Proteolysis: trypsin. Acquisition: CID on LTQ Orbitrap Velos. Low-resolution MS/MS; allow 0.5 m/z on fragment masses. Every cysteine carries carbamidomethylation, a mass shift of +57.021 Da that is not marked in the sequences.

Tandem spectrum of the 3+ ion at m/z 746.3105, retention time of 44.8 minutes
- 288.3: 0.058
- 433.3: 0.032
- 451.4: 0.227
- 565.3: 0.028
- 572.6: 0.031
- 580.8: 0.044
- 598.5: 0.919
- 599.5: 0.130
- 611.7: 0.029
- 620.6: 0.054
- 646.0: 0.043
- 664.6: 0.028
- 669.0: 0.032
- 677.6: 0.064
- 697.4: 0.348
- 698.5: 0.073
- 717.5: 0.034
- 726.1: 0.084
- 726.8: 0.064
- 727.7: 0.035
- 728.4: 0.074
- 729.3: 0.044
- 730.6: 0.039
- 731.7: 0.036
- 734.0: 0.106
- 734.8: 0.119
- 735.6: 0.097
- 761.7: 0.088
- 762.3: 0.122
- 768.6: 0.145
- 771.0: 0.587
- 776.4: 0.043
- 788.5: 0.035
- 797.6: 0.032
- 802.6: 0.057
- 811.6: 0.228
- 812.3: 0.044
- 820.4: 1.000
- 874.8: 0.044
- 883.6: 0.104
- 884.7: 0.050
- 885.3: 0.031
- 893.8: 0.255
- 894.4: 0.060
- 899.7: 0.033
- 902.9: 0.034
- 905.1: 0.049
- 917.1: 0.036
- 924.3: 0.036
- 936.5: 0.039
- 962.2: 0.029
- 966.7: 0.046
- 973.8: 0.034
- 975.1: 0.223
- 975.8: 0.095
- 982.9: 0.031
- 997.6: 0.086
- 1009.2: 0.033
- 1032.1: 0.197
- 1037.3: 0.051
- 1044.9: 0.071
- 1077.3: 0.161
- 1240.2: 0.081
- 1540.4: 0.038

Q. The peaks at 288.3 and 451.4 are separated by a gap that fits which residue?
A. A difference of 163.1 is observed; it matches tyrosine (Y), residue mass 163.1.

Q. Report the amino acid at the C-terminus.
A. Arginine, written R.

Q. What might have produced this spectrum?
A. GSGACGGDNEGDYNDAVFYLR 0.99

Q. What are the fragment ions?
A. 288.3 is y2 | 433.3 is b5 | 451.4 is y3 | 598.5 is y4 | 599.5 is y4 13C | 697.4 is y5 | 698.5 is y5 13C | 761.7 is b16-H2O++ | 768.6 is y6 | 771.0 is b16++ | 776.4 is b9 | 788.5 is y13++ | 811.6 is b17-H2O++ | 820.4 is b17++ | 874.8 is y15++ | 883.6 is y7 | 884.7 is y7 13C | 902.9 is y16++ | 962.2 is b11 | 975.8 is b19++ | 982.9 is y17++ | 997.6 is y8 | 1032.1 is b20++ | 1077.3 is b12 | 1540.4 is b16